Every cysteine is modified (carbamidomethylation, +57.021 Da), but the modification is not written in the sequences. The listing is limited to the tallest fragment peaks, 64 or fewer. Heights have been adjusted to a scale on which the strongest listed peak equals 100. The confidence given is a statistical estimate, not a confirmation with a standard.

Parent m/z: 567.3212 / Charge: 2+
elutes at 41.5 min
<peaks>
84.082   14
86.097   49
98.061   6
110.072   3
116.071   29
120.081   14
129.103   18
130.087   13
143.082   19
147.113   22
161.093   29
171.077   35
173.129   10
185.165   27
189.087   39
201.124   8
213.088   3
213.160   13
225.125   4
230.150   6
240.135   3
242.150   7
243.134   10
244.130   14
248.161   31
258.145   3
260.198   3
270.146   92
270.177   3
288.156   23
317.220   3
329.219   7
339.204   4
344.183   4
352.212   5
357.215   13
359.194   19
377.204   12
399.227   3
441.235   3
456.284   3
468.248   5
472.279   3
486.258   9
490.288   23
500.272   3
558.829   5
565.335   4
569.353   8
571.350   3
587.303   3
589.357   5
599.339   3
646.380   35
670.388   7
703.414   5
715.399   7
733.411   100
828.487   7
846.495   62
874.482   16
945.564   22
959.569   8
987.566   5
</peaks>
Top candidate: STVLSGVLETK (good, 90%)
Modified residues: none | Elemental formula: C49H88N12O18 | Protein: Uncharacterized protein (FUG_LOCUS580666, A0A2H3GAS5) | Location: 161-171 | Species: Gibberella zeae | Measured neutral mass: 1132.628 Da | Residues whose order the peaks leave open: S1-T2
Ions assigned: y1 = 147.113, y2 = 248.161, y3 = 377.204, y4 = 490.288, y5 = 589.357, y6 = 646.380, y7 = 733.411, y8 = 846.495, y9 = 945.564, b2 = 189.087, b3 = 288.156, y1-18 = 129.103, y1-17 = 130.087, y2-18 = 230.150, y3-18 = 359.194, y4-18 = 472.279, y5-18 = 571.350, y7-18 = 715.399, y8-18 = 828.487, b2-18 = 171.077, b3-18 = 270.146, a2 = 161.093, internal-TV-28 = 173.129, internal-VL-28 = 185.165, internal-TV = 201.124, internal-VL = 213.160, internal-LE-18 = 225.125, internal-LSG-18 = 240.135, internal-LE = 243.134, internal-SGV = 244.130, internal-LSG = 258.145, internal-LET = 344.183, internal-VLSG = 357.215, internal-GVLE = 399.227, immonium K-17 = 84.082, immonium L/I = 86.097

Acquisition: The analysed material came from Fusarium graminearum. Recorded for this sample: extract: stress granule-enriched fraction. The peptides come from proteins digested with trypsin. Acquired on Q Exactive.